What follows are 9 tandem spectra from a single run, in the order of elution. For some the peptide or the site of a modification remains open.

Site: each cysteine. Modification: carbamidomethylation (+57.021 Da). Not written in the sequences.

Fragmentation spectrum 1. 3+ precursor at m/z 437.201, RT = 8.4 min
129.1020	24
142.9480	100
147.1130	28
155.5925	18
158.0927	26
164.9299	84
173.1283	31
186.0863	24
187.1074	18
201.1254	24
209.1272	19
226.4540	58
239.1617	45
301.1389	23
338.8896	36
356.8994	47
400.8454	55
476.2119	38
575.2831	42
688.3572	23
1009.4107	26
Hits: unidentified

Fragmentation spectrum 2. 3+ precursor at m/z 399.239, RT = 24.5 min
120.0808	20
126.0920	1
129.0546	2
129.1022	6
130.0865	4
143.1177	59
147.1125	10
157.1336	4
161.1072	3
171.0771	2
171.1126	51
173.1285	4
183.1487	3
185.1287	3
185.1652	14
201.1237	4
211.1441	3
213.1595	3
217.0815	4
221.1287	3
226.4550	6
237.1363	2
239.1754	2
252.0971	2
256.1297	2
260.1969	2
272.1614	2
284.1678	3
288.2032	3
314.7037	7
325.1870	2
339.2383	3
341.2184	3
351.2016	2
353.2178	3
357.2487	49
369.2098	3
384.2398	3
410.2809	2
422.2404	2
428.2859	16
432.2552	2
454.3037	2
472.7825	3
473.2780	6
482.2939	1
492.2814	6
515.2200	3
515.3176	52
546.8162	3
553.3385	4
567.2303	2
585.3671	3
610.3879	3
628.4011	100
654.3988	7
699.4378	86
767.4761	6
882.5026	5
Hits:
1. LVTDLTK(+42.01)VHK [0.90]
Order not fixed by the main ion series: L1-V2, K7-V8
Matched peaks:
* 147.1125 = y1
* 284.1678 = y2
* 553.3385 = y4
* 654.3988 = y5
* 767.4761 = y6
* 384.2398 = y6²⁺
* 882.5026 = y7
* 492.2814 = y8²⁺
* 213.1595 = b2
* 129.1022 = y1-H2O
* 130.0865 = y1-NH3
* 185.1652 = a2
* 126.0920 = K(ac)-NH3 immonium
* 143.1177 = K(ac) immonium

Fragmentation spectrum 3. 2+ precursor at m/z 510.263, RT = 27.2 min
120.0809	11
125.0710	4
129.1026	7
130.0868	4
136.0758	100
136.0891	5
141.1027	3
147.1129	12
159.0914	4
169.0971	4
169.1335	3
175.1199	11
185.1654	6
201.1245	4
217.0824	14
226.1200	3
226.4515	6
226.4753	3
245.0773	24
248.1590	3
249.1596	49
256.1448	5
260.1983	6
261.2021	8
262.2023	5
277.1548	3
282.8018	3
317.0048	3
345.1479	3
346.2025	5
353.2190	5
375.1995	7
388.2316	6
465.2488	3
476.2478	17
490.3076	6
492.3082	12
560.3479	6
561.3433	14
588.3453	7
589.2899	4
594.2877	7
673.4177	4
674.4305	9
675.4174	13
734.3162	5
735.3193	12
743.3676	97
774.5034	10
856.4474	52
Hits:
1. YLNYFATK [0.25]
2. something else [0.75]
Matched peaks:
* 147.1129 = y1
* 248.1590 = y2
* 743.3676 = y6
* 856.4474 = y7
* 277.1548 = b2
* 129.1026 = y1-H2O
* 130.0868 = y1-NH3
* 249.1596 = a2
* 120.0809 = F immonium
* 136.0758 = Y immonium

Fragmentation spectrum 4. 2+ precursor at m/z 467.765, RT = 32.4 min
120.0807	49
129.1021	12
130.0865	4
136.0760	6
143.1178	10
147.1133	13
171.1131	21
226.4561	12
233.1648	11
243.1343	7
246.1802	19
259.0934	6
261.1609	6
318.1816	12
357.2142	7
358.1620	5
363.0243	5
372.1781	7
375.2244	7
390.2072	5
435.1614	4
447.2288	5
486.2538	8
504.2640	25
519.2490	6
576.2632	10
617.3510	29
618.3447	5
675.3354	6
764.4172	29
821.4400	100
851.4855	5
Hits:
1. K(+42.01)FLEDLK [0.80]
2. (+42.01)-KFLEDLK [0.20]
Localization is not certain.
Matched peaks, taking the likeliest candidate:
* 147.1133 = y1
* 375.2244 = y3
* 504.2640 = y4
* 617.3510 = y5
* 764.4172 = y6
* 318.1816 = b2
* 675.3354 = b5
* 129.1021 = y1-H2O
* 130.0865 = y1-NH3
* 357.2142 = y3-H2O
* 486.2538 = y4-H2O
* 143.1178 = a1
* 233.1648 = int. FL-CO
* 243.1343 = int. LE
* 261.1609 = int. FL
* 358.1620 = int. LED
* 120.0807 = F immonium

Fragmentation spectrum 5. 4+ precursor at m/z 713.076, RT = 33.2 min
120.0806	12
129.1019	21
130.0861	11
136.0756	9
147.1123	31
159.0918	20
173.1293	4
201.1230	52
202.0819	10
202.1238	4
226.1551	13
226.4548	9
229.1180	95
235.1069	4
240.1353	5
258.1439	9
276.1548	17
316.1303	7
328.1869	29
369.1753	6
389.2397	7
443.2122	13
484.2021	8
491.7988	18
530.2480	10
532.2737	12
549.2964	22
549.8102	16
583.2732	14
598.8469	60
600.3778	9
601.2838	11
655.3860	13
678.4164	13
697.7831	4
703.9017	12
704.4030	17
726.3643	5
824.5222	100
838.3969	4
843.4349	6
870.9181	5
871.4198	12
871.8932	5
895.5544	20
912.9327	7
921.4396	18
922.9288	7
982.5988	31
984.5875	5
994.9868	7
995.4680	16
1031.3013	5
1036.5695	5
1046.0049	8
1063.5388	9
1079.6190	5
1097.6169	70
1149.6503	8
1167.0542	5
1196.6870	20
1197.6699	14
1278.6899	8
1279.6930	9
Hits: unidentified
A peptide near this m/z would explain some peaks: DLVDSAPKPLLEK/2 at m/z 712.90, with y1 147.1123, b2 229.1180, y2 276.1548, b3 328.1869, y3 389.2397, b4 443.2122, b5 530.2480, b6 601.2838, y7 824.5222, y9 982.5988, b10 1036.5695, y10 1097.6169, b11 1149.6503, y11 1196.6870, b12 1278.6899

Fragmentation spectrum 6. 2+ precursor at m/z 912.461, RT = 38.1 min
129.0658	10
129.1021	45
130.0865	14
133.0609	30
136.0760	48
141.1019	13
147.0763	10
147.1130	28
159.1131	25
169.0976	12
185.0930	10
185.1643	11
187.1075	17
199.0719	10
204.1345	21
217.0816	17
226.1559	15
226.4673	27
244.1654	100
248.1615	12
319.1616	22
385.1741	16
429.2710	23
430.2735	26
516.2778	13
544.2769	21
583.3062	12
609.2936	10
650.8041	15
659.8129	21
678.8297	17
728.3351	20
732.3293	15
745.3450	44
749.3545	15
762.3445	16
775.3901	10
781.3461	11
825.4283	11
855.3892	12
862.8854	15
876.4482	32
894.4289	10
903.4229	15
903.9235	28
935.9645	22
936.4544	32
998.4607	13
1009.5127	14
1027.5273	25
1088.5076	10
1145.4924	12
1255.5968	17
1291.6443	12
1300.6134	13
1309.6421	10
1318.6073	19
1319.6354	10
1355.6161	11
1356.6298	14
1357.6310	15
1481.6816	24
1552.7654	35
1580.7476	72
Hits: unknown

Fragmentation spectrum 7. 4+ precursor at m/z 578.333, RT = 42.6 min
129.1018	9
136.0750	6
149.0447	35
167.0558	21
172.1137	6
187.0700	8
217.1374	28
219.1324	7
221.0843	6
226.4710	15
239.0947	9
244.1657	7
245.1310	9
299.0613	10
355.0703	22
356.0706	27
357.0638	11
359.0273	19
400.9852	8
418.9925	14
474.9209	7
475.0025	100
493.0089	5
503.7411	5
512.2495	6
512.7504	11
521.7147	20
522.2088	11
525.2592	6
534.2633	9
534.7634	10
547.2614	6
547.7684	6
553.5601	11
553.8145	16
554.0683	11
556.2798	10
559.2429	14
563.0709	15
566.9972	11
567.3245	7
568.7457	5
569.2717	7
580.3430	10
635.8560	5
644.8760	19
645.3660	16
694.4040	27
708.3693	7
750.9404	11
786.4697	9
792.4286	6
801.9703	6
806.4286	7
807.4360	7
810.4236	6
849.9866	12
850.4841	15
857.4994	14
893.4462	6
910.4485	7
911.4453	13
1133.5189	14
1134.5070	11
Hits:
1. VPQVSTPTLVEVSRSLGKVGTR [0.60]
2. something else [0.40]
Matched peaks:
* 580.3430 = y11²⁺
* 644.8760 = y12²⁺
* 694.4040 = y13²⁺
* 750.9404 = y14²⁺
* 849.9866 = y16²⁺
* 566.9972 = y16³⁺
* 553.5601 = y21⁴⁺
* 810.4236 = b8
* 635.8560 = y12-H2O²⁺
* 792.4286 = b8-H2O
* 553.8145 = y21⁴⁺ 13C
* 554.0683 = y21⁴⁺ 13C2
* 850.4841 = y16²⁺ 13C

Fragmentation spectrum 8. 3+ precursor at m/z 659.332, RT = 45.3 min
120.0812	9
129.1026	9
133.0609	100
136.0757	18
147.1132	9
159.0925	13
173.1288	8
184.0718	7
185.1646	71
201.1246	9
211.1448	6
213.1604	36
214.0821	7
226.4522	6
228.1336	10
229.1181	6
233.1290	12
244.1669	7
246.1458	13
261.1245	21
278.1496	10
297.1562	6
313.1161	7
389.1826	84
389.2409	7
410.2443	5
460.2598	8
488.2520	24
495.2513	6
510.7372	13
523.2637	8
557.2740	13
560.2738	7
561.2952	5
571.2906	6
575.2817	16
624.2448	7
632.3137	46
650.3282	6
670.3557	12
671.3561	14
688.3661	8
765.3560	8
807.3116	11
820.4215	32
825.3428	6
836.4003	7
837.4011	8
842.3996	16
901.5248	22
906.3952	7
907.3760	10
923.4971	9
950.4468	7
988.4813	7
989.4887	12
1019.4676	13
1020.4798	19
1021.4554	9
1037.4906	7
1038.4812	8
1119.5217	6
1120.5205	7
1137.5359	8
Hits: no peptide assigned

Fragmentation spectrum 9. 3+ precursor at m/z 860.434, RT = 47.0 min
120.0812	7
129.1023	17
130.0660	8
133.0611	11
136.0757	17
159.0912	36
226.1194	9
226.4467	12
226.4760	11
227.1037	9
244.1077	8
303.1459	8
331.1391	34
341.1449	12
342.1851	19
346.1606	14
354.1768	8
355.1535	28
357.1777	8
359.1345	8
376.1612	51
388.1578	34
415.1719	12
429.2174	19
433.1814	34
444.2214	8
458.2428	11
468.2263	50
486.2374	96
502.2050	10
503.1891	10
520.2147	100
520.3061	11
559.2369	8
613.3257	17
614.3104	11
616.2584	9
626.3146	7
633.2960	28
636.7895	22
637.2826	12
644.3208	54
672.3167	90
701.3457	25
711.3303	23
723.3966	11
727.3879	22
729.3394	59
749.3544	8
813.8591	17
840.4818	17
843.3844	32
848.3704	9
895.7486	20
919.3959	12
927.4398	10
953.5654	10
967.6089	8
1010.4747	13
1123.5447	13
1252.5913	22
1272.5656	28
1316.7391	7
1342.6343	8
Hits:
1. ITGAALEALLPEQPQQADSGDKPTE [0.90]
Order not fixed by the main ion series: I1-A8, P11-Q13, P14-Q16, D18-K22, P23-E25
Matched peaks:
* 346.1606 = y3
* 848.3704 = y8
* 919.3959 = y9
* 1272.5656 = y12
* 636.7895 = y12²⁺
* 813.8591 = y15²⁺
* 727.3879 = b8
* 840.4818 = b9
* 953.5654 = b10

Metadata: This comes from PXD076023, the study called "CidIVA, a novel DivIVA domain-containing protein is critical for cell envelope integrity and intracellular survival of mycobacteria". The study examines the function of DivIVA-domain proteins of Mycobacterium smegmatis, here the interaction partners of Msm5083 in lipid biogenesis. Anti-FLAG immunoprecipitates from a strain expressing 3XFLAG-tagged Msm5083 and from a control strain carrying the empty 3XFLAG vector, both grown 12 h, were compared in four biological replicates each. Recorded for this sample: organism: Mycobacterium smegmatis; material: cell lysate immunoprecipitate; treatment: anti-FLAG pull-down; time: 12 h growth. Proteins were cut into peptides with trypsin. MS2 spectra: HCD, acquired on orbitrap.